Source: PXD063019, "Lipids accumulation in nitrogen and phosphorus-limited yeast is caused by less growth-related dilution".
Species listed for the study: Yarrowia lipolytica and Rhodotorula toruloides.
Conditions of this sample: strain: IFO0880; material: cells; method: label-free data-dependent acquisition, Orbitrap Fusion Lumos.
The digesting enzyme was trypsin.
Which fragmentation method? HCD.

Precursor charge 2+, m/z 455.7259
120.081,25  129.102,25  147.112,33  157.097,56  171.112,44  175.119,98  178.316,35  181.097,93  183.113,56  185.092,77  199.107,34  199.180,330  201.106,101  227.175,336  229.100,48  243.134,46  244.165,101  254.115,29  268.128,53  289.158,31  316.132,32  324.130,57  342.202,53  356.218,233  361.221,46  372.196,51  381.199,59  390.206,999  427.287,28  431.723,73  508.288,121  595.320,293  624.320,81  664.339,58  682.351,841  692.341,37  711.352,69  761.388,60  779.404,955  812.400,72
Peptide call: MPSSFSVR (0.99)
Modifications: none
Monoisotopic mass: 909.4378 Da
Explained intensity: 66%
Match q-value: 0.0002
Peak annotations: 175.12 (y1+); 361.22 (y3+); 508.29 (y4+); 595.32 (y5+); 682.35 (y6+); 779.40 (y7+); 390.21 (y7++); 229.10 (b2+); 316.13 (b3+); 289.16 (y5-H2O++); 664.34 (y6-H2O+); 761.39 (y7-H2O+); 381.20 (y7-H2O++); 201.11 (a2+); 157.10 (int(PS-CO)); 185.09 (int(PS)); 120.08 (F immonium)